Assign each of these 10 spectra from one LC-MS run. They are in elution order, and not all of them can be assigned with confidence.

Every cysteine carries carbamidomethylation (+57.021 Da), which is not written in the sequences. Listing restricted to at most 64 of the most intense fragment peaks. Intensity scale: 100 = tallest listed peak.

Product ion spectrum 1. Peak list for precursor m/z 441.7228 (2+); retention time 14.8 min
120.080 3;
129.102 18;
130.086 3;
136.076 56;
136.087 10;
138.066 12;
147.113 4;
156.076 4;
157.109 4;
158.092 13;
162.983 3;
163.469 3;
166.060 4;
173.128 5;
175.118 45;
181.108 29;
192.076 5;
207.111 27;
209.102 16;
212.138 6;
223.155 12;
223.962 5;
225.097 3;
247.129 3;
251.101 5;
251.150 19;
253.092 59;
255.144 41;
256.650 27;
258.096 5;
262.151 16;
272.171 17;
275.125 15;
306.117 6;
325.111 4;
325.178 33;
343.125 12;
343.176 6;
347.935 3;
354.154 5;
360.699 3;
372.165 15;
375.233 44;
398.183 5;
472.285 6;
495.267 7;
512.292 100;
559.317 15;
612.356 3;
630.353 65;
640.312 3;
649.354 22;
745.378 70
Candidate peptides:
* HDASSIPR (high, 99%)
Modified residues: none | Calculated monoisotopic mass: 881.4355 Da | Matched intensity: 37% | Cleavages seen: 6 of 7 | Species: Mus musculus | Measured neutral mass: 881.431 Da
Interpreted peaks:
- 157.109: y1-H2O
- 158.092: y1-NH3
- 175.118: y1
- 225.097: a2
- 253.092: b2
- 255.144: y2-NH3
- 272.171: y2
- 306.117: b3-H2O
- 472.285: y4
- 559.317: y5
- 630.353: y6
- 745.378: y7

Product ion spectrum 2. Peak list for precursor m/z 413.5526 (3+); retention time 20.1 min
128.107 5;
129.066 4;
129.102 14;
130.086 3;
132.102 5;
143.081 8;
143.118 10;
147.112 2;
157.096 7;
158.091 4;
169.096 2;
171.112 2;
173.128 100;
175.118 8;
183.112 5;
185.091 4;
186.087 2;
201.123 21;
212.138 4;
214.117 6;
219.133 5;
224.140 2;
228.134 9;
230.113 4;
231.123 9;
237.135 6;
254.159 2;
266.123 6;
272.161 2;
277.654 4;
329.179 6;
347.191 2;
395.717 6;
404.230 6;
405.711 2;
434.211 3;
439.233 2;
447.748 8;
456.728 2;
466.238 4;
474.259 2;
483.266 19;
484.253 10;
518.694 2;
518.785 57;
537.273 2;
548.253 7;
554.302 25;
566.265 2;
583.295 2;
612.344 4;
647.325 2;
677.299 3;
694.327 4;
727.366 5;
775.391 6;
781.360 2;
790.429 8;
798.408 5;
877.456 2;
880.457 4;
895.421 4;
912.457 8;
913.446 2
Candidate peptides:
* VGAVNADKHQSL (high, 99%)
Modified residues: none | Calculated monoisotopic mass: 1237.6415 Da | Matched intensity: 23% | Cleavages seen: 10 of 11 | Species: Mus musculus | Measured neutral mass: 1237.636 Da
Interpreted peaks:
- 129.102: a2
- 132.102: y1
- 157.096: b2
- 201.123: y2-H2O
- 219.133: y2
- 228.134: b3
- 329.179: y3-H2O
- 347.191: y3
- 456.728: y8(2+)
- 466.238: y4-H2O
- 484.253: y4
- 612.344: y5
- 727.366: y6
- 798.408: y7
- 895.421: y8-NH3
- 912.457: y8

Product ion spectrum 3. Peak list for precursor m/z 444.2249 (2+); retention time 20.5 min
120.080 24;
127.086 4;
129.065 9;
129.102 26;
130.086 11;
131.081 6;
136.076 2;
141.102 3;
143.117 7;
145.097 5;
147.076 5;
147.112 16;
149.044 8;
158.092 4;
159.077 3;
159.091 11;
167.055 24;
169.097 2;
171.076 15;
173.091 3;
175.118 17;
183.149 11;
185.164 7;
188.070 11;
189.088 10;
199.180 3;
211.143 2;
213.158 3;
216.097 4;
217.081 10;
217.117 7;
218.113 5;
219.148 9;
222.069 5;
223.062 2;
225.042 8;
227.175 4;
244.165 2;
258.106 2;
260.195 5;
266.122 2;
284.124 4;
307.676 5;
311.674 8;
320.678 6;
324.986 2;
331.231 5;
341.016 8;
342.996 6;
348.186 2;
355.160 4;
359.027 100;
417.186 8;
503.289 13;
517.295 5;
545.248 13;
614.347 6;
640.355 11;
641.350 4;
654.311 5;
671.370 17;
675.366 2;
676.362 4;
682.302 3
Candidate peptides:
* TDGPGEALK (high, 99%)
Modified residues: none | Calculated monoisotopic mass: 886.4396 Da | Matched intensity: 21% | Cleavages seen: 6 of 8 | Species: Mus musculus | Measured neutral mass: 886.435 Da
Interpreted peaks:
- 129.102: y1-H2O
- 130.086: y1-NH3
- 147.112: y1
- 189.088: a2
- 217.081: b2
- 260.195: y2
- 307.676: y6(2+)
- 331.231: y3
- 517.295: y5
- 614.347: y6
- 671.370: y7

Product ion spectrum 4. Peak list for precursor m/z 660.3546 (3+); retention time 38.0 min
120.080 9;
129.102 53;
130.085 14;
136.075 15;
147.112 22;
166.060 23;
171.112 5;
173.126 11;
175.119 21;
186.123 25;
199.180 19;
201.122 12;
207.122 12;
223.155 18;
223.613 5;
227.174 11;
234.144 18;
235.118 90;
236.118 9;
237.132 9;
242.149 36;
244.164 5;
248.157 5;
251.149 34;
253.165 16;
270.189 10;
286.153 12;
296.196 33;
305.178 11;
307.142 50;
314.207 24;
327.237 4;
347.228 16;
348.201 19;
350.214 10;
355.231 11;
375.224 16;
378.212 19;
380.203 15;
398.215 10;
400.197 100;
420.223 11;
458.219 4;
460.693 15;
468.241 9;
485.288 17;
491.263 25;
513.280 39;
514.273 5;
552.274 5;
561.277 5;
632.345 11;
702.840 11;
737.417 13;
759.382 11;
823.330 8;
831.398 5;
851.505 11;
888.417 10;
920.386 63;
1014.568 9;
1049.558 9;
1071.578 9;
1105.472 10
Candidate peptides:
* IIPHIVTVGKPGTQCSDR at M+1 (medium, 75%)
Measured neutral mass: 1978.042 Da (M+1 peak)
Interpreted peaks:
- 175.119: y1
- 199.180: a2
- 227.174: b2
- 460.693: y8(2+)
- 552.274: y15(3+)
- 702.840: y13(2+)
- 759.382: y14(2+)
- 823.330: y7
- 920.386: y8

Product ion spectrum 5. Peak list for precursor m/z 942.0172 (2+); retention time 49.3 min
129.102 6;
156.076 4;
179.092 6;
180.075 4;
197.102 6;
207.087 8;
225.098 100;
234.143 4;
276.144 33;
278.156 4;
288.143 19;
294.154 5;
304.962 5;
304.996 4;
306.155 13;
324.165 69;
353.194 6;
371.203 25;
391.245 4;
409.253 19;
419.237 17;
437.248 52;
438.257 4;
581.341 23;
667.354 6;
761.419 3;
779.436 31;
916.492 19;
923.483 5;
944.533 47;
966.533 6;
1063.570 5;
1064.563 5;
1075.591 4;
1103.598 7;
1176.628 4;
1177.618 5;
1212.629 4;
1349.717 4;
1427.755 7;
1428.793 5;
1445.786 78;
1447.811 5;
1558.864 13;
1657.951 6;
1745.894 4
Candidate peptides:
* HSVLPTALFHPTPIHSK at M+1 (high, 99%)
Modified residues: none | Calculated monoisotopic mass: 1881.0261 Da | Matched intensity: 74% | Cleavages seen: 9 of 16 | Species: Mus musculus | Measured neutral mass: 1882.020 Da (M+1 peak)
Interpreted peaks:
- 129.102: y1-H2O
- 197.102: a2
- 207.087: b2-H2O
- 225.098: b2
- 234.143: y2
- 306.155: b3-H2O
- 324.165: b3
- 353.194: y3-H2O
- 371.203: y3
- 409.253: a4
- 419.237: b4-H2O
- 437.248: b4
- 581.341: y5
- 667.354: internal PTALFH
- 761.419: y7-H2O
- 779.436: y7
- 916.492: y8
- 966.533: b9
- 1063.570: y9
- 1103.598: b10
- 1427.755: y13-H2O
- 1445.786: y13
- 1558.864: y14
- 1657.951: y15

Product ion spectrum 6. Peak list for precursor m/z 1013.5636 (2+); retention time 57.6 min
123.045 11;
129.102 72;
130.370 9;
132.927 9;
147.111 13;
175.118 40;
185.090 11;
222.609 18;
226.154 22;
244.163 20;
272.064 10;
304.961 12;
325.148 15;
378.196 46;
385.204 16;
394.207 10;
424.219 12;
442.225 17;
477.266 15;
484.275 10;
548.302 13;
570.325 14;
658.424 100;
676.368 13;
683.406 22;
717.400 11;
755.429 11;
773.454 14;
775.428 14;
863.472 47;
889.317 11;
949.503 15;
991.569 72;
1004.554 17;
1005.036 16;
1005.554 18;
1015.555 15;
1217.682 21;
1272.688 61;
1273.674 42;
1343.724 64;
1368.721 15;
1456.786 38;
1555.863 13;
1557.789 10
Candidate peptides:
* KPGSTVIAGSINQN(+0.98)GSLLIR (high, 99%)
Modified residues: deamidation on N14 | Calculated monoisotopic mass: 2025.1219 Da | Matched intensity: 50% | Cleavages seen: 10 of 19 | Species: Mus musculus | Measured neutral mass: 2025.113 Da
Interpreted peaks:
- 175.118: y1
- 226.154: b2
- 442.225: internal PGSTV
- 570.325: b6
- 658.424: y6
- 683.406: b7
- 755.429: y7-H2O
- 773.454: y7
- 863.472: y17-H2O(2+)
- 949.503: y19(2+)
- 1004.554: precursor-H2O(2+)
- 1005.036: precursor-NH3(2+)
- 1015.555: y9
- 1272.688: y12
- 1343.724: y13
- 1368.721: b14
- 1456.786: y14
- 1555.863: y15

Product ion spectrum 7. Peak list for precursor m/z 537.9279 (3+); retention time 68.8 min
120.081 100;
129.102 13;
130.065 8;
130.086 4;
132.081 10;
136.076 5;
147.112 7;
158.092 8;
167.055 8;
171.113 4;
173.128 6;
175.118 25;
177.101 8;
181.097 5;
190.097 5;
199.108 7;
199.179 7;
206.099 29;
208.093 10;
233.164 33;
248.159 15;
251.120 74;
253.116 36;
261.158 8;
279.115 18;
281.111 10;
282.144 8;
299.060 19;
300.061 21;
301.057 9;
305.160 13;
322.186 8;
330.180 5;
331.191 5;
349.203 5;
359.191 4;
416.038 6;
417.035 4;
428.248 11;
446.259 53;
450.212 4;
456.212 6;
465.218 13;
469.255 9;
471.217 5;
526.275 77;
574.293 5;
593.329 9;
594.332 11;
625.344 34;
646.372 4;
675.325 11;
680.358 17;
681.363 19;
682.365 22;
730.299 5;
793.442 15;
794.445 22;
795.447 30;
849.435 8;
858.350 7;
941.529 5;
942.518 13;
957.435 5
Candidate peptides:
* FISDKDASVVGFFR plus an aluminium ion in place of three protons (+23.958 Da), site not determined (fairly high, 90%)
Species: Mus musculus | Measured neutral mass: 1610.762 Da
Interpreted peaks:
- 120.081: imm F
- 158.092: y1-NH3
- 175.118: y1
- 233.164: a2
- 261.158: b2
- 305.160: y2-NH3
- 322.186: y2
- 330.180: b3-H2O
- 469.255: y3
- 526.275: y4
- 625.344: y5
- 730.299: b6
- 793.442: y7-H2O

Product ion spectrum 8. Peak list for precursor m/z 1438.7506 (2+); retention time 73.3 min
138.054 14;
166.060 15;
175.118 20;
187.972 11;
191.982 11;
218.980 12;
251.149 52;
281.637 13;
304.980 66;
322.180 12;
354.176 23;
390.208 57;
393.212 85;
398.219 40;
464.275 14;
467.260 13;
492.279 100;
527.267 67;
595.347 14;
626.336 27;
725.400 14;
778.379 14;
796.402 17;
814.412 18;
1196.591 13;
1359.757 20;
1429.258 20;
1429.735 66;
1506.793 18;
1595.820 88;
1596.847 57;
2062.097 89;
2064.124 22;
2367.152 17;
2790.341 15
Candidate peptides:
* QPIAVSSMPQQIGVPTSSLTQVVHSAGR at M+1 (fairly high, 90%)
Modified residues: none | Calculated monoisotopic mass: 2874.5022 Da | Matched intensity: 53% | Cleavages seen: 6 of 27 | Species: Mus musculus | Measured neutral mass: 2875.487 Da (M+1 peak)
Interpreted peaks:
- 175.118: y1
- 354.176: internal PQQ
- 390.208: y4
- 393.212: b4-NH3
- 467.260: internal PQQI
- 492.279: b5-NH3
- 527.267: y5
- 626.336: y6
- 725.400: y7
- 796.402: b8-H2O
- 814.412: b8
- 1429.258: precursor-H2O(2+)
- 1429.735: precursor-NH3(2+)
- 2062.097: y20

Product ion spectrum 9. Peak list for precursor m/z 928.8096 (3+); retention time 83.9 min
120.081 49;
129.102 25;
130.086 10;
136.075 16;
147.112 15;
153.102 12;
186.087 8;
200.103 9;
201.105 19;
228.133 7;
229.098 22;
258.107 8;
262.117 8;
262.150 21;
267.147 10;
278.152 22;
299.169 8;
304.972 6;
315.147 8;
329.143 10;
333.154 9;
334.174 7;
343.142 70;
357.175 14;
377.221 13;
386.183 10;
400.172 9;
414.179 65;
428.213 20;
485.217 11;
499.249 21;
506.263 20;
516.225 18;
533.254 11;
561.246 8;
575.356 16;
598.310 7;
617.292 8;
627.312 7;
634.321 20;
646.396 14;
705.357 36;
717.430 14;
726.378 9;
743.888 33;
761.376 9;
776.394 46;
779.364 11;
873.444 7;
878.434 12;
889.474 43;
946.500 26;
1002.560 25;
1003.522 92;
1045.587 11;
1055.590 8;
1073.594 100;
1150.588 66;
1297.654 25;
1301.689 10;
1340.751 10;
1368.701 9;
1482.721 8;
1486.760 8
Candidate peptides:
* KLAYVAAGDLAPMNAFFGGLAAQEVMK at M+1 (high, 99%)
Modified residues: none | Calculated monoisotopic mass: 2782.4186 Da | Matched intensity: 82% | Cleavages seen: 19 of 26 | Species: Mus musculus | Measured neutral mass: 2783.407 Da (M+1 peak)
Interpreted peaks:
- 120.081: imm F
- 129.102: y1-H2O
- 130.086: y1-NH3
- 136.075: imm Y
- 147.112: y1
- 186.087: internal NA
- 200.103: internal AQ
- 201.105: internal PM-CO
- 228.133: internal GGL
- 229.098: internal PM
- 258.107: internal QE
- 262.117: internal FGG
- 278.152: y2
- 299.169: internal VAAG
- 329.143: internal AQE
- 333.154: internal NAF
- 334.174: internal AYV
- 343.142: internal PMN
- 357.175: internal QEV
- 377.221: y3
- 414.179: internal APMN
- 428.213: internal AQEV
- 506.263: y4
- 561.246: internal PMNAF
- 575.356: b5
- 617.292: y5-NH3
- 634.321: y5
- 646.396: b6
- 705.357: y6
- 717.430: b7
- 743.888: b15(2+)
- 776.394: y7
- 889.474: b9
- 946.500: y9
- 1002.560: b10
- 1003.522: y10
- 1055.590: b11-H2O
- 1073.594: b11
- 1150.588: y11
- 1297.654: y12
- 1301.689: b13
- 1368.701: y13
- 1486.760: b15

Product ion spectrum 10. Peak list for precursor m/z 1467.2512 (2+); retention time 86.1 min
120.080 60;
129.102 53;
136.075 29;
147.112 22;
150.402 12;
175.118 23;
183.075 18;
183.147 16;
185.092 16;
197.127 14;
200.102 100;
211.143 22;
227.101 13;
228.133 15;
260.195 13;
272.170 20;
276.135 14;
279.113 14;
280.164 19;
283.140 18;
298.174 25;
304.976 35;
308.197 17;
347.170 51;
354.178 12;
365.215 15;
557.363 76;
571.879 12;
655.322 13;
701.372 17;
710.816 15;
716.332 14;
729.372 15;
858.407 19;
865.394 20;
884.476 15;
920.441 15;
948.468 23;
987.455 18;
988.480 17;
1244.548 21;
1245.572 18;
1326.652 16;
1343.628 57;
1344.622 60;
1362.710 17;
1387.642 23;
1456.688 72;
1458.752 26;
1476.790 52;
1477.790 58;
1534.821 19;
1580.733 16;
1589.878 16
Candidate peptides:
* IMLSFHEEQEVLPETFLANFPSLIK at M+1 (fairly high, 90%)
Modified residues: none | Calculated monoisotopic mass: 2931.5092 Da | Matched intensity: 48% | Cleavages seen: 9 of 24 | Species: Mus musculus | Measured neutral mass: 2932.488 Da (M+1 peak)
Interpreted peaks:
- 120.080: imm F
- 129.102: y1-H2O
- 147.112: y1
- 260.195: y2
- 280.164: internal PSL-H2O
- 298.174: internal PSL
- 557.363: y5
- 701.372: a6
- 729.372: b6
- 858.407: b7
- 987.455: b8
- 1244.548: b10
- 1343.628: b11
- 1344.622: b11 13C
- 1362.710: y12-NH3
- 1456.688: b12
- 1476.790: y13
- 1477.790: y13 13C
- 1589.878: y14

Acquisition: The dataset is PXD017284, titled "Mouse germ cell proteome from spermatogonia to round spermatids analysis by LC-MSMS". The biological source of the sample is Mus musculus. Conditions of this sample: material: male germ cells; fraction: fraction 5. Proteins were cut into peptides with trypsin. Which instrument and fragmentation? Q Exactive HF and HCD.